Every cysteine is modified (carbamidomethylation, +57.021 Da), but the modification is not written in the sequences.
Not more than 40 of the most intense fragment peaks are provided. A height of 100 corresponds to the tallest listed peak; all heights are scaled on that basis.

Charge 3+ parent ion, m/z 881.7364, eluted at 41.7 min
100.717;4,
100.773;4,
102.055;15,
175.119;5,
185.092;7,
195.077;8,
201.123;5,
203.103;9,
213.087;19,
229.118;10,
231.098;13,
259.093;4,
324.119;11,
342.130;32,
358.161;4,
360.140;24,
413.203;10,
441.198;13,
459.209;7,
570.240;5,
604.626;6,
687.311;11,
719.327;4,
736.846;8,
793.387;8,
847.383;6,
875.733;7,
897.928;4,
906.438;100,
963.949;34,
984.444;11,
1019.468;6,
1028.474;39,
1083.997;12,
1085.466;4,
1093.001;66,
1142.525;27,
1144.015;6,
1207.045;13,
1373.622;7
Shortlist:
1) ETEVEEDPELVTCKHQCQQQR (prob. 0.99)
Chemical formula: C106H171N33O42S2 | Mass error: +6.5 ppm | Intensity explained: 90% | Backbone bonds with an ion: 13 of 20
Fragment matches: a1+ (102.055), y1+ (175.119), int(VT) (201.123), a2+ (203.103), b2-H2O+ (213.087), int(EV) (229.118), b2+ (231.098), int(EE) (259.093), b3-H2O+ (342.130), int(EVE) (358.161), b3+ (360.140), b4-H2O+ (441.198), b4+ (459.209), b5-H2O+ (570.240), y10++ (687.311), y5+ (719.327), y11++ (736.846), y12++ (793.387), y6+ (847.383), prec-H2O+++ (875.733), y14-NH3++ (897.928), y14++ (906.438), y15++ (963.949), y7+ (984.444), y16-H2O++ (1019.468), y16++ (1028.474), y17-H2O++ (1083.997), y17++ (1093.001), y18++ (1142.525), y19++ (1207.045), y10+ (1373.622)

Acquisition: Sample conditions: material: tempeh; extract: SDS lysate, S-Trap tryptic peptides. The digest was prepared with trypsin. Mass spectrometer Orbitrap Exploris 480, fragmentation HCD.